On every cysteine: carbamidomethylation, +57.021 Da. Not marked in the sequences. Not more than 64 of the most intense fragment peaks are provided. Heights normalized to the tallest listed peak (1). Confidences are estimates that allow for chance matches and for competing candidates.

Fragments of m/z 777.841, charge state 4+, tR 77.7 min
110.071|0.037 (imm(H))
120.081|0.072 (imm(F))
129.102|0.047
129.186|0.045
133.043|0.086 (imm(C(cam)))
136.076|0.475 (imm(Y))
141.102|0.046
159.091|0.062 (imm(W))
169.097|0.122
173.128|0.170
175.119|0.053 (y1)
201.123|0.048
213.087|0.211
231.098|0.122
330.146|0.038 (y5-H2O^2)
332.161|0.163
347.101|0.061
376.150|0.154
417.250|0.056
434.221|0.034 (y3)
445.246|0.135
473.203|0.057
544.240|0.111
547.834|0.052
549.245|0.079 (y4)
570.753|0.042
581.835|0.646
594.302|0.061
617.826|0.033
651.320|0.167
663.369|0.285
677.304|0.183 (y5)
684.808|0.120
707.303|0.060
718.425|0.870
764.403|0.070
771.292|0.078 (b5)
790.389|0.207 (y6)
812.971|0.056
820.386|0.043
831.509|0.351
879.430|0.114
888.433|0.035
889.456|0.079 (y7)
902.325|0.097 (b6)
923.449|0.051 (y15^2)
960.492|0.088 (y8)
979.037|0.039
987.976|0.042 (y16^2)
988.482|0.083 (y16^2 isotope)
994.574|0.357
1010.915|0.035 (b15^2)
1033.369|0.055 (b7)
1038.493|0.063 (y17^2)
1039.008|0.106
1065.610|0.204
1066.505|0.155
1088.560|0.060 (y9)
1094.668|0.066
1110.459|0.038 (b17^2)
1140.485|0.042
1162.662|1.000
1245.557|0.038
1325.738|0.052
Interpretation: HYYFCMMTEAEQDKWQAVLQDCVR - 99%
Formula: C135H198N36O41S4
Calculated mass: 3107.3398 Da
Explained intensity: 24%
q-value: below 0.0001
Source protein: Protein Niban 2 (Niban2, Q8R1F1)
Taxon: Mus musculus
Observed mass: 3107.335 Da
Looks chimeric with: ETYPAYLPLYVAR (2+), giving b2 231.10; y6 718.43; y7 831.51; y8 994.57; y9 1065.61; y10 1162.66

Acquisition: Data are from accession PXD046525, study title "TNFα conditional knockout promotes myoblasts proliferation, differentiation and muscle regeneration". The sample under study is from Mus musculus. Conditions of this sample: material: primary myoblasts; genotype: floxed control (Tnf flox); time: 2 days differentiation; extract: cytoplasmic protein fraction. The proteins had been digested by trypsin. Spectra from Orbitrap Exploris 480, fragmentation method HCD.